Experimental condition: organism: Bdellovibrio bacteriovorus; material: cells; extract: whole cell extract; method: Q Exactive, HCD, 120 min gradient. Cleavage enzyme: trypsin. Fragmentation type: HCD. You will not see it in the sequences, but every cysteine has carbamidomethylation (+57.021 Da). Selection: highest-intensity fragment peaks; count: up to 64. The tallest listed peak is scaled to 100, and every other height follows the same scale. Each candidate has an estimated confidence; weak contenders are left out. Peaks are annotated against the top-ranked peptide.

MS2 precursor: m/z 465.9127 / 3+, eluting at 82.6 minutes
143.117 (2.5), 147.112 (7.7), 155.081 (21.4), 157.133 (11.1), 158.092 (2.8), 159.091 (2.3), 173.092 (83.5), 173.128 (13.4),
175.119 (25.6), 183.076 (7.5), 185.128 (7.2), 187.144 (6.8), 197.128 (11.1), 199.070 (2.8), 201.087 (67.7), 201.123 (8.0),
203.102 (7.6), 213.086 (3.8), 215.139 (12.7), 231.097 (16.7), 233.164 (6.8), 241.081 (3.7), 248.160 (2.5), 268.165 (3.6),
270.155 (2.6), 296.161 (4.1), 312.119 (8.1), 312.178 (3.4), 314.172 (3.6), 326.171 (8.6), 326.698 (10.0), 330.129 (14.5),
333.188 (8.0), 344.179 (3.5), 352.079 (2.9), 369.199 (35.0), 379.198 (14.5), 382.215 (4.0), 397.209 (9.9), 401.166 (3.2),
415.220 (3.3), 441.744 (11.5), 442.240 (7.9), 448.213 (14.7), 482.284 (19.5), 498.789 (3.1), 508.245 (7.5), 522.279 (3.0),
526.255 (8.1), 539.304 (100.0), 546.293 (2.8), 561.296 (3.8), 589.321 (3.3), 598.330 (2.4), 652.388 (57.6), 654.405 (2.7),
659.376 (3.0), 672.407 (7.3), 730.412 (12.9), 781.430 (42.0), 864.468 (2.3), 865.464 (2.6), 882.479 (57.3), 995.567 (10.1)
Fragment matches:
- y_1 +R, 175.119
- y_2 +H, 312.178
- y_3 +G, 369.199
- y_4 +L, 482.284
- y_5 +G, 539.304
- y_5^2+, 270.155
- y_6 +L, 652.388
- y_6^2+, 326.698
- y_7 +E, 781.430
- y_8 +T, 882.479
- y_8^2+, 441.744
- y_9 +L, 995.567
- y_11^2+ +EA, 598.330
- b_2 +AE, 201.087
- b_3 +E, 330.129
- b_4 +A, 401.166
- y_1-17, 158.092
- y_5-17, 522.279
- y_7-18^2+, 382.215
- y_8-18, 864.468
- y_11-18^2+, 589.321
- b_2-18, 183.076
- b_3-18, 312.119
- a_2, 173.092
- internal-AL-28, 157.133
- internal-AL, 185.128
- internal-LT-28, 187.144
- internal-LT-18, 197.128
- internal-TE-28, 203.102
- internal-TE-18, 213.086
- internal-LT, 215.139
- internal-TE, 231.097
- internal-EAL-18, 296.161
- internal-EAL, 314.172
- internal-LTE-18, 326.171
- internal-LTE, 344.179
- internal-EALT, 415.220
Rank 1: AEEALTELGLGHR
Estimated confidence: almost certain
Modified residues: none
Elemental formula: C59H98N18O21
Monoisotopic mass: 1394.7154 Da
Mass error: +0.6 ppm
From protein: ABC-type transporter, ATP-binding protein (Bd0341, Q6MQW2)
Taxon: Bdellovibrio bacteriovorus
Precursor neutral mass: 1394.716 Da
Residues whose order the peaks leave open: A1-E2